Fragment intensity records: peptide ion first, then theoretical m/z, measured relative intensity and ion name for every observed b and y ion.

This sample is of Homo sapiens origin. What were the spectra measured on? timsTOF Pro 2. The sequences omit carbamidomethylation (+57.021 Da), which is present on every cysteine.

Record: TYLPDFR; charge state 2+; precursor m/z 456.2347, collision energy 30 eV
<pre>
265.118 154 b2+
322.187 999 y2+
378.202 145 b3+
437.214 84 y3+
475.255 145 b4+
534.267 979 y4+
647.351 800 y5+
810.414 167 y6+
</pre>

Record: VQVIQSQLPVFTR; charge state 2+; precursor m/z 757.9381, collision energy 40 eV
<pre>
228.134 369 b2+
276.167 532 y2+
327.203 980 b3+
423.235 420 y3+
440.287 672 b4+
522.303 191 y4+
568.345 434 b5+
619.356 854 y5+
655.377 425 b6+
732.440 999 y6+
783.436 285 b7+
860.499 570 y7+
896.520 388 b8+
947.531 458 y8+
1075.589 901 y9+
1188.674 504 y10+
1287.742 331 y11+
</pre>

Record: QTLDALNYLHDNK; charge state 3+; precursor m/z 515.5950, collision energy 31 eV
<pre>
261.156 257 y2+
452.220 904 y7++
513.242 459 y4+
529.262 364 b5+
544.280 999 y9++
601.794 621 y10++
626.326 540 y5+
642.346 277 b6+
708.859 641 y12++
756.389 446 b7+
789.389 175 y6+
903.432 405 y7+
1016.516 175 y8+
</pre>

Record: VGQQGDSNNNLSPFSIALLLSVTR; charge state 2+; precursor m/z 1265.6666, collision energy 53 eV
<pre>
375.235 892 y3+
688.435 999 y6+
801.519 97 y7+
1127.508 689 b11+
1214.540 592 b12+
1311.592 786 b13+
1458.661 233 b14+
</pre>

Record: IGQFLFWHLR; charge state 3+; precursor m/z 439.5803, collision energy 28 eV
<pre>
425.262 999 y3+
436.250 113 y6++
573.814 728 y8++
611.341 519 y4+
758.410 626 y5+
871.494 401 y6+
1018.562 265 y7+
</pre>

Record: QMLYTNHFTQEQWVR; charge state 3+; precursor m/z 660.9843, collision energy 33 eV
<pre>
260.106 533 b2+
588.325 583 y4+
615.804 866 y9++
637.301 575 b5+
672.826 316 y10++
723.350 716 y11++
804.881 733 y12++
946.474 999 y7+
1093.542 599 y8+
1230.601 533 y9+
</pre>